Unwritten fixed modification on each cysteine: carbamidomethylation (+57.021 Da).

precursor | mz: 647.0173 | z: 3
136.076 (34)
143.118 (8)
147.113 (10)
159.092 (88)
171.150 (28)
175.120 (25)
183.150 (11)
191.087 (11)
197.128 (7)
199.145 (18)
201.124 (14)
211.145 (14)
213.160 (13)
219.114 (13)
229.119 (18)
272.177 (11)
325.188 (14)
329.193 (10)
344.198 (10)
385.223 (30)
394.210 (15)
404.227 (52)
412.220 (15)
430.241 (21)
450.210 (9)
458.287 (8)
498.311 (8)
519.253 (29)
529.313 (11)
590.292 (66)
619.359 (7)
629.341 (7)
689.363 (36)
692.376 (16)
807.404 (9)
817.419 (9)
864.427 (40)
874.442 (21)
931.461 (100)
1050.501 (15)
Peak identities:
- 159.092: imm(W)
- 171.150: a2
- 175.120: y1
- 183.150: int(LP-CO)
- 199.145: b2
- 211.145: int(LP)
- 325.188: int(PLN)
- 385.223: b3
- 404.227: y4
- 412.220: int(PLNS)
- 498.311: b4
- 519.253: y5
- 590.292: y6
- 689.363: y7
- 817.419: y9
- 874.442: y10
- 931.461: y11
Peptide call: VVWLPLNSVGGGAVADTGAR
How sure: very strong, 99%
Chemical formula: C86H139N25O26
Calculated mass: 1938.0323 Da
Matched intensity: 64%
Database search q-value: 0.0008
Protein match: NADH-quinone oxidoreductase (nqo5, A0ABY3Z3B9)
Location: 812-831
Order taken from the database: P5-V9, G12-A13, T17-A19

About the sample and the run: Source organism: Streptomyces rimosus subsp. rimosus. Sample conditions: material: cells. The proteins underwent trypsin digestion. Acquisition instrument: Q Exactive HF. The software merged each recognised isotope cluster into one peak at charge 1.